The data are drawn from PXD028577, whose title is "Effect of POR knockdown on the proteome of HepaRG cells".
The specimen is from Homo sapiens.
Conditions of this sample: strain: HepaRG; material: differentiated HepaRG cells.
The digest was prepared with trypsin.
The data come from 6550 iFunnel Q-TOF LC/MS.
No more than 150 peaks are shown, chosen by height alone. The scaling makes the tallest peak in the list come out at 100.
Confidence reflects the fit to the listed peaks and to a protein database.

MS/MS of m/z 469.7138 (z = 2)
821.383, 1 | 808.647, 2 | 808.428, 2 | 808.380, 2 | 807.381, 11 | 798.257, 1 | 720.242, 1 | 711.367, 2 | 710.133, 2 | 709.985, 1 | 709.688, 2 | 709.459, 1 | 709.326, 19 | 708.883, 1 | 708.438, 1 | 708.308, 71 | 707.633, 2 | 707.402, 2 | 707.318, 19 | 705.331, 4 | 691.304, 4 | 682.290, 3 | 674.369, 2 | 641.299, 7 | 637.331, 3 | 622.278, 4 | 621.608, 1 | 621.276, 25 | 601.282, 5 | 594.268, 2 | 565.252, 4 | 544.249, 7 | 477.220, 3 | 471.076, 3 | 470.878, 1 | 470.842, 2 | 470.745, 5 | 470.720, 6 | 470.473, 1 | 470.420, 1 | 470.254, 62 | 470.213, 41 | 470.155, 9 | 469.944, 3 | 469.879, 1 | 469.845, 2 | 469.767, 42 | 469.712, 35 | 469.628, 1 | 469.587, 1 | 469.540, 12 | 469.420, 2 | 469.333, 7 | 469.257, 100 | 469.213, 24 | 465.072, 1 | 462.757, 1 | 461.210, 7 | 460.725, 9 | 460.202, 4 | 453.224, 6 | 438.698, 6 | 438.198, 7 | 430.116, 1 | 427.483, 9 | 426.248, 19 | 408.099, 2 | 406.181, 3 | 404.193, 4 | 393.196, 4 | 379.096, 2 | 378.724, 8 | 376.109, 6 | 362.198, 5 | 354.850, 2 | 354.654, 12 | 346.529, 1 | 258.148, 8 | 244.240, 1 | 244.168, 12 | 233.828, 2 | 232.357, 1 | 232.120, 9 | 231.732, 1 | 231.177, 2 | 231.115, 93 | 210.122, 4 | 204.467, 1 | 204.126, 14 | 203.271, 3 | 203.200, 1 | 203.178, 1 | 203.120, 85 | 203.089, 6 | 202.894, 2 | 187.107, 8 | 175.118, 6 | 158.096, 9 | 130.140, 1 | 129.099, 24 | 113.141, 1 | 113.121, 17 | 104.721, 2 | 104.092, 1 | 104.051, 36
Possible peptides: {"MVSGC(cam)QTR": "90%"}
PTMs: carbamidomethylation on C5
Theoretical neutral mass: 937.4110 Da
Mass error: +2.2 ppm
Explained intensity: 38%
Backbone bonds with an ion: 4 of 7
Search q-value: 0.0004
Organism: Homo sapiens
Observed mass: 937.413 Da
Fragment ions:
175.118 → y1
621.276 → y5
708.308 → y6
354.654 → y6++
807.381 → y7
404.193 → y7++
231.115 → b2
203.120 → a2
469.712 → prec++
187.107 → int VS
104.051 → immonium M
232.120 → b2 isotope
622.278 → y5 isotope
808.380 → y7 isotope